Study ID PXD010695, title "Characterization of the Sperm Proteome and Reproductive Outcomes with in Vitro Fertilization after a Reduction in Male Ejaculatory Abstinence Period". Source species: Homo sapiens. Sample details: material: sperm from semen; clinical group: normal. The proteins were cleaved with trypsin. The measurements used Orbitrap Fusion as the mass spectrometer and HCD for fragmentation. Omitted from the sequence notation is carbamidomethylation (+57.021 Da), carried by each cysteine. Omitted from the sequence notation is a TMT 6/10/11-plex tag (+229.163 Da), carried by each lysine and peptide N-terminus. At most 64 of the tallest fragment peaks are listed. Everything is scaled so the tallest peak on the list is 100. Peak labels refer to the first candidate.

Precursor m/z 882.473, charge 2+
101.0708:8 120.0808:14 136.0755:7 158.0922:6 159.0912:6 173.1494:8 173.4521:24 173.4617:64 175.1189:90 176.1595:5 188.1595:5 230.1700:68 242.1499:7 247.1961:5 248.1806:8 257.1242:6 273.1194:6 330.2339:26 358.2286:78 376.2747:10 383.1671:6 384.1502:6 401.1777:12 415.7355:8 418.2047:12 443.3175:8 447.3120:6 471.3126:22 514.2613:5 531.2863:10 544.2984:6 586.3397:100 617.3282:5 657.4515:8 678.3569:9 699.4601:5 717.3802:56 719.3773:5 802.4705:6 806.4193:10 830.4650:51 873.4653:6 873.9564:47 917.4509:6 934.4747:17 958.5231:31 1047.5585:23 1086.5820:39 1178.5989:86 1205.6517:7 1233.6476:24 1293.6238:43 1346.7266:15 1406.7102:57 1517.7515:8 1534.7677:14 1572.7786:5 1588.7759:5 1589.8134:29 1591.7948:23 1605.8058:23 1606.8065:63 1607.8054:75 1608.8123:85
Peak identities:
101.07 imm(Q)
120.08 imm(F)
158.09 y(1)-NH3
175.12 y(1)
230.17 cleaved tag
242.15 int IQ
257.12 int QQ
273.12 y(2)-NH3
330.23 a(1)
358.23 b(1)
401.18 y(3)-NH3
418.20 y(3)
443.32 a(2)
471.31 b(2)
514.26 y(4)-NH3
531.29 y(4)
586.34 b(3)
678.36 y(5)
717.38 b(4)
802.47 a(5)
806.42 y(6)
830.47 b(5)
873.47 parent-H2O 2+
873.96 parent-NH3 2+
917.45 y(7)-NH3
934.47 y(7)
958.52 b(6)
1047.56 y(8)
1086.58 b(7)
1178.60 y(9)
1205.65 a(8)
1233.65 b(8)
1293.62 y(10)
1346.73 b(9)
1406.71 y(11)
1589.81 b(11)
Candidate: QLDMIQQFIQDR
Confidence: very strong, 99%
Modifications: only the fixed ones
Calculated mass: 1762.9239 Da
Explained intensity: 68%
Bonds covered: 10 of 11
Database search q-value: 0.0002
Source protein: Coiled-coil domain-containing protein 42 (CCDC42, Q96M95)
Protein positions: 288-299
Organism: Homo sapiens
Neutral mass: 1762.931 Da
Order taken from the database: Q10-D11